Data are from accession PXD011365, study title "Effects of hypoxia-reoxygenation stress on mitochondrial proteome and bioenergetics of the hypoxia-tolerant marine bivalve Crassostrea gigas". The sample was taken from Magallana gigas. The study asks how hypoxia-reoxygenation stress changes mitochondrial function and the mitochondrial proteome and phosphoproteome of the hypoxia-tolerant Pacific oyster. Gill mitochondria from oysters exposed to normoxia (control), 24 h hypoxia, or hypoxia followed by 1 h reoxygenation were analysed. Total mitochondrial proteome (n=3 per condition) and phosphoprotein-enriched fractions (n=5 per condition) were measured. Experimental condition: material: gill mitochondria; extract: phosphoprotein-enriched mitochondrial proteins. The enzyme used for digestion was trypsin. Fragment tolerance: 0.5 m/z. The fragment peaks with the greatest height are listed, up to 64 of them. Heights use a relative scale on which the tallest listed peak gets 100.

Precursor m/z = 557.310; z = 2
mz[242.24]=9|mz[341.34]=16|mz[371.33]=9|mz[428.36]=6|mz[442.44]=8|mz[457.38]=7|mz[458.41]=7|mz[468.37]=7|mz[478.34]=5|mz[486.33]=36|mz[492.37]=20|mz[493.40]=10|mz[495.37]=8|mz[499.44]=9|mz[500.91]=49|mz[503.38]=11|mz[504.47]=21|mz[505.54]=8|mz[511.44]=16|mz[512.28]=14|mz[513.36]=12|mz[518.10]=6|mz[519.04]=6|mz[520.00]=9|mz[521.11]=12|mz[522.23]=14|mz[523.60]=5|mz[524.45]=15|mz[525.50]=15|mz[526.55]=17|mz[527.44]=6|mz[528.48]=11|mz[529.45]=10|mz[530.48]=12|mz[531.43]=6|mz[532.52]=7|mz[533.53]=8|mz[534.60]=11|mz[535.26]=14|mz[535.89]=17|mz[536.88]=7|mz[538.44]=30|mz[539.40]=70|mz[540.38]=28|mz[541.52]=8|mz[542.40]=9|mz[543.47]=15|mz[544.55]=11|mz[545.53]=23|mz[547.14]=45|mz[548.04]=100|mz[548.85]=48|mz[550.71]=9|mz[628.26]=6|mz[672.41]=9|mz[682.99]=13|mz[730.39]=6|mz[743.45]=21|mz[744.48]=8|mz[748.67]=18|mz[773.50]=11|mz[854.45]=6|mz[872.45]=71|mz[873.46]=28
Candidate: IKEAETTPPK
Conf.: confident, 99%
PTMs: none; Monoisotopic mass: 1112.6077 Da; Bonds covered: 5 of 9; Order not shown by the fragments: A4-E5, P8-K10
What each peak is: b2+ at 242.24 | y3+ at 341.34 | b3+ at 371.33 | y9++ at 500.91 | y5+ at 543.47 | prec-H2O++ at 548.04 | y6+ or b6+ at 672.41 | y7+ at 743.45 | y7+ isotope at 744.48 | b7+ at 773.50 | y8-H2O+ at 854.45 | y8+ at 872.45 | y8+ isotope at 873.46